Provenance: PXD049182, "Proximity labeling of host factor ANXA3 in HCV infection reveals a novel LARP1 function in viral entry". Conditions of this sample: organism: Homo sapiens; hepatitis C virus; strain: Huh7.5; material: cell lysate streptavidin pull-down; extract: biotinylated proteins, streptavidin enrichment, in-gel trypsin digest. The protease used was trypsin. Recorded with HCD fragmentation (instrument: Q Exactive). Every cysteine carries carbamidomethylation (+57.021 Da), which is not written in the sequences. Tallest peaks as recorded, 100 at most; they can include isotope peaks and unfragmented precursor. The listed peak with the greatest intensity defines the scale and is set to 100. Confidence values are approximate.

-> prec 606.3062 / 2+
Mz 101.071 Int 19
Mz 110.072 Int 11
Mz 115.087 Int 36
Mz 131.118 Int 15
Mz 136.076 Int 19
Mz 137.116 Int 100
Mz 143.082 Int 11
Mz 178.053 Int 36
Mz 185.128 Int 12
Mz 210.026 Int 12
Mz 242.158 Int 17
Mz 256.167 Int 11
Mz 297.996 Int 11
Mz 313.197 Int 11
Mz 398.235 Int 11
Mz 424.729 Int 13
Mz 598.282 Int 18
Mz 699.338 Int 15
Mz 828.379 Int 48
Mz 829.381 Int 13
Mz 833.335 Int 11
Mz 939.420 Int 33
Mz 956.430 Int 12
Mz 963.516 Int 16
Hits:
* AALQEEEQASK(+8.01) - secure
Calculated mass: 1210.5921 Da | Intensity explained: 64% | Measured neutral mass: 1210.598 Da | Order not shown by the fragments: E6-Q8, S10-K11
Interpreted peaks: 101.071 [immonium Q] | 115.087 [a2] | 137.116 [y1-18] | 143.082 [b2] | 242.158 [y2] | 256.167 [b3] | 313.197 [y3] | 699.338 [y6] | 828.379 [y7] | 829.381 [y7 13C] | 939.420 [y8-17] | 956.430 [y8]